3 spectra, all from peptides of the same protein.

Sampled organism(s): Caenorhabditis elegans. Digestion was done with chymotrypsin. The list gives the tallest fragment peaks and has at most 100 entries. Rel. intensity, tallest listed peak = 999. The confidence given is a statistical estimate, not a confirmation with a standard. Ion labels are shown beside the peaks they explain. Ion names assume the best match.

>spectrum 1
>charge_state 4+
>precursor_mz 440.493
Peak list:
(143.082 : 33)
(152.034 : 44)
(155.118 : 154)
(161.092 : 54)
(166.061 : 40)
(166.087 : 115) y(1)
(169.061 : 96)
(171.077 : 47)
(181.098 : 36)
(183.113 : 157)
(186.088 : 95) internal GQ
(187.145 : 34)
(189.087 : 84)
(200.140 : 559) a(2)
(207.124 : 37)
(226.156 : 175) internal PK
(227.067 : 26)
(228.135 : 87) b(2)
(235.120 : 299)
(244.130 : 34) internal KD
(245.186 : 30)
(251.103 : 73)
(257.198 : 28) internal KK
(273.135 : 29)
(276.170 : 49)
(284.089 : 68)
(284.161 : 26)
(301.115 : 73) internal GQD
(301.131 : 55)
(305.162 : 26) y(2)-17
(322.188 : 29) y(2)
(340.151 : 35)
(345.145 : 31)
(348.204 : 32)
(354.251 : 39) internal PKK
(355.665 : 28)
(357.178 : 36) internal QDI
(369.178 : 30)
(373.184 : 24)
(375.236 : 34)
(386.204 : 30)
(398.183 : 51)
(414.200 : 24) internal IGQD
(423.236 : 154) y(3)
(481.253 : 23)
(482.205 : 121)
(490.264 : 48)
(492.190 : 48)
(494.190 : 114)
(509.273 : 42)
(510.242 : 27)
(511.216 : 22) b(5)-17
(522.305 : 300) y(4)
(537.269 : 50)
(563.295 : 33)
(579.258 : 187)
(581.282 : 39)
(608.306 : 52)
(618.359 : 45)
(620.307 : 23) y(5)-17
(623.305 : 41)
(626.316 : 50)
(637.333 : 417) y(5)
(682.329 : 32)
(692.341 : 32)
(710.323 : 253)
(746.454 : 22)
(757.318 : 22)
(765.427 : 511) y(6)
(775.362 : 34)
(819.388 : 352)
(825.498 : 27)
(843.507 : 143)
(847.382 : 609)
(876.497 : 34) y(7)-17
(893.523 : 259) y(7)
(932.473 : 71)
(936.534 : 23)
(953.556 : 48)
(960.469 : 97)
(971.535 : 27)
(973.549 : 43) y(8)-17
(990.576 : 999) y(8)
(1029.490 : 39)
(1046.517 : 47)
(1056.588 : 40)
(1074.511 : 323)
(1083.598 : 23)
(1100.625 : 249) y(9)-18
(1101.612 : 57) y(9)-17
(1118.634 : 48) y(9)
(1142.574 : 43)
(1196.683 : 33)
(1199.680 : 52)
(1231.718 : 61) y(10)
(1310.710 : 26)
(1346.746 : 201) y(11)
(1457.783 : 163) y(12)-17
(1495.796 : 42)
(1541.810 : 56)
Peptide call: NIGQDIQPKKDVTRF
Confidence: 0.99

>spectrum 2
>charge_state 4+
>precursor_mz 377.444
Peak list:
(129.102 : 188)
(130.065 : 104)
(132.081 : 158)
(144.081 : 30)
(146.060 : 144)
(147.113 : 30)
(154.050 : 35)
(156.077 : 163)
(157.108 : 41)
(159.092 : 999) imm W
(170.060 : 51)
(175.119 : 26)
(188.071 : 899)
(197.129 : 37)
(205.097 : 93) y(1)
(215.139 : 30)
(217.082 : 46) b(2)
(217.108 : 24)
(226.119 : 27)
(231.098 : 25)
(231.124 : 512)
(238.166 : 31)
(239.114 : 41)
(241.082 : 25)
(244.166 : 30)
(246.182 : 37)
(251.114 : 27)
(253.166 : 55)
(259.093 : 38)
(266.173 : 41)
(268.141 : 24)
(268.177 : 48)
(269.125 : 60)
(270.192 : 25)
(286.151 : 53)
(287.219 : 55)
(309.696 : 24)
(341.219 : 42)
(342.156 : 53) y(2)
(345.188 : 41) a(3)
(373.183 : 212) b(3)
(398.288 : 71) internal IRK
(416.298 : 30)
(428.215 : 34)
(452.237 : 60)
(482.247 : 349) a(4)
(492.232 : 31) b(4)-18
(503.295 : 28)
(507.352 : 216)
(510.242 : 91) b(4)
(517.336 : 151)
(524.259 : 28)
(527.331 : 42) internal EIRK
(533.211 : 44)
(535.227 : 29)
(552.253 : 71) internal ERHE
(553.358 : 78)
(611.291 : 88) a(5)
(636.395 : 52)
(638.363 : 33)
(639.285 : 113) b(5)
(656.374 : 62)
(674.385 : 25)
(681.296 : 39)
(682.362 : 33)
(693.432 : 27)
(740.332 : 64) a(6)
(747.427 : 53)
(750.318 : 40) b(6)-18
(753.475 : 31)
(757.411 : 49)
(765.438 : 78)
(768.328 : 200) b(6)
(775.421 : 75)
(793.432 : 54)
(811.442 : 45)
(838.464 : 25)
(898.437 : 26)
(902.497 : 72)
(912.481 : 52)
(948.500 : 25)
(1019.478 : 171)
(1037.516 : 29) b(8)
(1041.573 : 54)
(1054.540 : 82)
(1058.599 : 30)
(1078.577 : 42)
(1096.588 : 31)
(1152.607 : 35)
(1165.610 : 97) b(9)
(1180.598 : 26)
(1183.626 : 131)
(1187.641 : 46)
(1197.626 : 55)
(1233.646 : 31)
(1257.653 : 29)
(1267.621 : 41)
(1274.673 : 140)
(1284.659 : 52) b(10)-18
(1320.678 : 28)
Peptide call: SERHEEIRKHW
Confidence: 0.99

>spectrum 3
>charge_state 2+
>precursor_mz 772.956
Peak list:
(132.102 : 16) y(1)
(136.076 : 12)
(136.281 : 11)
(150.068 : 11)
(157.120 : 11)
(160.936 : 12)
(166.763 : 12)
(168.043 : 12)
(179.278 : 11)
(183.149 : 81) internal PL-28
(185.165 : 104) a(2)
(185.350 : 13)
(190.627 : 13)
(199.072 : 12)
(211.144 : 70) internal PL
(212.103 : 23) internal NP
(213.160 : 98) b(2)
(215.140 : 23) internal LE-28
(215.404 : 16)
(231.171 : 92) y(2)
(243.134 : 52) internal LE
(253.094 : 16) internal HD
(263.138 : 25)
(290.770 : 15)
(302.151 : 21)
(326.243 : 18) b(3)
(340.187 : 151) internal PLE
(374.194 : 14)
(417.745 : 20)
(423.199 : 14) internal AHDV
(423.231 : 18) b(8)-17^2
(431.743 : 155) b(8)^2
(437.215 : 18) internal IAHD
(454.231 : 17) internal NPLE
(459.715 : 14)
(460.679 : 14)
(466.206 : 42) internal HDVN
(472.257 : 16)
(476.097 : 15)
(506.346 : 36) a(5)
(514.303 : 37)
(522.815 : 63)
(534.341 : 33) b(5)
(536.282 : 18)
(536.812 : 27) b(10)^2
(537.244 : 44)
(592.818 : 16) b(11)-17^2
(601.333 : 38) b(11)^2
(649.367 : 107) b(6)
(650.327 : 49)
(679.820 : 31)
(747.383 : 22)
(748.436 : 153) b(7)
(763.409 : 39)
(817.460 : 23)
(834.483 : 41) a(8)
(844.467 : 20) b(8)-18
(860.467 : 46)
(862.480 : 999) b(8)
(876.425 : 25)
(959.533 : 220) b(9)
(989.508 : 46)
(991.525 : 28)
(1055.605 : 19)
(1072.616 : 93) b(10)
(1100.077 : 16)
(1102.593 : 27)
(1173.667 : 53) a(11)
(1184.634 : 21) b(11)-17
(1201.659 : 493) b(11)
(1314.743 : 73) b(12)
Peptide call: VLIAHDVNPLEIVL
Confidence: 0.99

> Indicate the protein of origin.
Large ribosomal subunit protein eL8 (rpl-7A, Q966C6).

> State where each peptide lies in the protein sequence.
NIGQDIQPKKDVTRF (41-55), VLIAHDVNPLEIVL (156-169), SERHEEIRKHW (228-238).

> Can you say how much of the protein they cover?
They cover 40 of 265 residues (15%).